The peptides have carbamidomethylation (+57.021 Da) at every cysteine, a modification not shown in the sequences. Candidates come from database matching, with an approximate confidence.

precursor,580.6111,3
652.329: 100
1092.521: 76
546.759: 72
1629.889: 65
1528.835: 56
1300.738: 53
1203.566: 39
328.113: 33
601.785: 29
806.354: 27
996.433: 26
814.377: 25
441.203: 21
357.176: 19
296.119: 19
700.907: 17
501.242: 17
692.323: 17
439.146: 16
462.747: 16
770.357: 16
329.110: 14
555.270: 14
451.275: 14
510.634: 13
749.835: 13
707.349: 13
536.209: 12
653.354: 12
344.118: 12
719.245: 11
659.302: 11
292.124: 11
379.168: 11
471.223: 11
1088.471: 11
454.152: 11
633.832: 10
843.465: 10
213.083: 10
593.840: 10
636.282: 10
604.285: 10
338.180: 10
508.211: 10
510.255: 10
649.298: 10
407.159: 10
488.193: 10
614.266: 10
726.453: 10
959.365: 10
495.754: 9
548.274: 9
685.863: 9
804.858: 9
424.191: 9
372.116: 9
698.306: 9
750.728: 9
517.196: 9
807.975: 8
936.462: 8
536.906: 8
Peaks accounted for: PDD internal 328.113; b3 357.176; y9^2 546.759; y4 555.270; y10-18^2 601.785; y5 652.329; y11^2 692.323; y12^2 749.835; y13-18^2 804.858; b9 1088.471; y9 1092.521; y10-17 1203.566
Peptide call: IQDYQPDDLPWHGR
Match confidence: 0.90
Alternative assignments: nothing close
Calculated monoisotopic mass: 1738.8063 Da; Matched intensity: 36%; Cleavages seen: 5 of 13; Protein match: Uncharacterized protein (SAMN05444388_10780, A0A1M5QMV8); Observed mass: 1738.811 Da

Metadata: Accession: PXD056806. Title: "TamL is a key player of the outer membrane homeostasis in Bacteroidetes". The sample originates from Flavobacterium johnsoniae. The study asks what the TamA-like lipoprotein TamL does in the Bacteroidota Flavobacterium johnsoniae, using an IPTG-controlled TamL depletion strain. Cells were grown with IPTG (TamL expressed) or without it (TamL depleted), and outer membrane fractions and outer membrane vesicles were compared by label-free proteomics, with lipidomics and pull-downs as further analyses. The peptides come from proteins digested with trypsin. Instrument: timsTOF Pro.